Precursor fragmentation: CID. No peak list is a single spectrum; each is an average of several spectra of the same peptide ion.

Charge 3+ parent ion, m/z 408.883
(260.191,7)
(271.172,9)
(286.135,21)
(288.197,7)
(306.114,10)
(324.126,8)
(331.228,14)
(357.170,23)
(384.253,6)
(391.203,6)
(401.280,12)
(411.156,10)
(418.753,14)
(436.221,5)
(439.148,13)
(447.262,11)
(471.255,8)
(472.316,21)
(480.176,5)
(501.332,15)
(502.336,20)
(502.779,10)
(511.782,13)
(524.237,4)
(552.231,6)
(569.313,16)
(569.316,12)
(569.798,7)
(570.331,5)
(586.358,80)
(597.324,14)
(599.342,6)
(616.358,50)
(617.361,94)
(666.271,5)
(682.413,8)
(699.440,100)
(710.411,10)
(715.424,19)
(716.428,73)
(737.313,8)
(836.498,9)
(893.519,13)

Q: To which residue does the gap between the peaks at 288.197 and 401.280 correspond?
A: That is a gap of 113.083, so it matches leucine or isoleucine (L/I) (residue mass 113.084).

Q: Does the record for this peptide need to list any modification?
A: No.

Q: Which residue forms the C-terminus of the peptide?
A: Arginine, written R.

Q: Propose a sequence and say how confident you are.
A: SDEGHLNALLR
Conf.: very strong, 99%

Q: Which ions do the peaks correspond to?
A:
y6 699.44
y5 586.36
y4 472.32
y7++ 418.75
int. DEGH 439.15
y8 893.52
y9++ 511.78
y3 401.28
y8++ 447.26
int. EGH-H2O 306.11
y9-H2O++ 502.78
y2-NH3 271.17
y7 836.50
int. EGH 324.13
y6-NH3 682.41
y2 288.20
y3-NH3 384.25
int. HLNA 436.22

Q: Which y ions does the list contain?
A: y2, y3, y4, y5, y6, y7, y8 and y9.